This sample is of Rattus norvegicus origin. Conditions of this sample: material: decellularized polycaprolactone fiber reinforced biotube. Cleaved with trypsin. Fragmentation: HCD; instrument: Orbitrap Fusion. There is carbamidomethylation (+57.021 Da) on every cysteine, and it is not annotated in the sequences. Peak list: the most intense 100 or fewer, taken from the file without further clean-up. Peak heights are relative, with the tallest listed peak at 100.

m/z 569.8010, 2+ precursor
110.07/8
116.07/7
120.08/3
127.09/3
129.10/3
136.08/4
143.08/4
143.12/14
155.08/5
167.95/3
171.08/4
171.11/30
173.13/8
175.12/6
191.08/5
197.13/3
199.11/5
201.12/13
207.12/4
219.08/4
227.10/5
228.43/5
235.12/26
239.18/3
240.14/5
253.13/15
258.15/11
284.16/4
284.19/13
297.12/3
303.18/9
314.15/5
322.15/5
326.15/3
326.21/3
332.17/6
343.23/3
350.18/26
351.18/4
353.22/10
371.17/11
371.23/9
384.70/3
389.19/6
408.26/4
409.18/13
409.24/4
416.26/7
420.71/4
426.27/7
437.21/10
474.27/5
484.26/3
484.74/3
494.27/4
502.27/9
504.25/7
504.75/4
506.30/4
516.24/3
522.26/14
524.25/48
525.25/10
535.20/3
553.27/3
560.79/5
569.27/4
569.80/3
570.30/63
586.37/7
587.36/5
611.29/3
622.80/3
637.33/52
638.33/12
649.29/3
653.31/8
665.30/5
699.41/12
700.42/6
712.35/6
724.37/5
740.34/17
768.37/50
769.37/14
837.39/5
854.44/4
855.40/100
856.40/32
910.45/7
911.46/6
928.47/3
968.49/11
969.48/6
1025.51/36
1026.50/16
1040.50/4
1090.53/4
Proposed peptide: LGLSMLSSPHP
Certainty: near certain, 99%
Elemental formula: C50H83N13O15S | Error: +1.9 ppm | Intensity explained: 63% | Precursor neutral mass: 1137.587 Da | Residues whose order the peaks leave open: S8-P9
Fragment matches: y8 (855.40) | y6 (637.33) | y7 (768.37) | y5 (524.25) | y10 (1025.51) | y8 M+1 (856.40) | b2 (171.11) | y2-H2O (235.12) | y10 M+1 (1026.50) | y2 (253.13) | a2 (143.12) | y7 M+1 (769.37) | internal-LS (201.12) | b3 (284.19) | y6 M+1 (638.33) | internal-GLS (258.15) | y9 (968.49) | b4-H2O (353.22) | y5 M+1 (525.25) | y4 (437.21) | b4 (371.23) | b5 (502.27) | imm H (110.07) | internal-LS-CO (173.13) | y1 (116.07) | y10-H2O++ (504.25) | internal-GLSM (389.19) | internal-LSM (332.17) | internal-SM-CO (191.08) | a5 (474.27) | internal-LSM-H2O (314.15) | prec-H2O++ (560.79) | y8-H2O (837.39) | internal-SPH (322.15) | internal-GLS-H2O (240.14) | internal-SM (219.08) | prec++ (569.80) | y9++ (484.74) | b5-H2O (484.26) | a4 (343.23)